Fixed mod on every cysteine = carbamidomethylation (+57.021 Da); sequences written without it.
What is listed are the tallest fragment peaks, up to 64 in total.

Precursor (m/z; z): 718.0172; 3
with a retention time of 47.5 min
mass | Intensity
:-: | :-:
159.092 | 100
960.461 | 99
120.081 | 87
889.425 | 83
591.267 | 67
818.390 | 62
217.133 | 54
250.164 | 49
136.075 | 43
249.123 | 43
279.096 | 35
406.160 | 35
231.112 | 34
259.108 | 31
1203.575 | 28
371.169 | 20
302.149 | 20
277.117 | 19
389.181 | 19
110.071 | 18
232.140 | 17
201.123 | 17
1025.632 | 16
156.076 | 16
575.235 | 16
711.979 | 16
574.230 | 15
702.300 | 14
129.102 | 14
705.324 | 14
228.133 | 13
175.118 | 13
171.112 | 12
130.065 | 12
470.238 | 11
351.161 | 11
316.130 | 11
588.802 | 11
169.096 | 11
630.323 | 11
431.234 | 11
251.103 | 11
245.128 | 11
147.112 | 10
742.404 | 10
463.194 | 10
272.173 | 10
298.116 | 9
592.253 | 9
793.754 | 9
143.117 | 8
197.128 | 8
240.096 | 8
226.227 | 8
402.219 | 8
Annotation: 175.118 is y1 +R | 232.140 is y2 +G | 431.234 is y4 +QA | 591.267 is y5 +C | 818.390 is y7 +VQ | 889.425 is y8 +A | 960.461 is y9 +A | 1203.575 is y12 +GSV | 277.117 is b2 +EF | 406.160 is b3 +E | 705.324 is b5 +WL | 702.300 is y6-NH3 | 259.108 is b2-H2O | 574.230 is b4-H2O | 249.123 is a2 | 143.117 is int(VA-CO) | 171.112 is int(VA) | 217.133 is int(PF-CO) | 228.133 is int(VQ) | 245.128 is int(PF) | 298.116 is int(EW-H2O) | 302.149 is int(PFG) | 316.130 is int(EW) | 389.181 is int(PFGS) | 463.194 is int(FEW) | 120.081 is imm(F) | 159.092 is imm(W)
Interpretation: EFEWLPFGSVAAVQCQAGR
Estimated confidence: near certain
Competing matches: -
Modified residues: only the fixed ones
Chemical formula: C97H142N26O28S
Monoisotopic mass: 2151.0208 Da
Error: +4.2 ppm
Backbone bonds with an ion: 11 of 18
Protein match: Endosialin (CD248, Q9HCU0)
Neutral mass: 2151.030 Da
Residues the ladder does not order: E1-F2, W4-L5, P6-F7, G8-V10, V13-Q14, Q16-A17

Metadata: Species: Homo sapiens. Fragmentation used: HCD.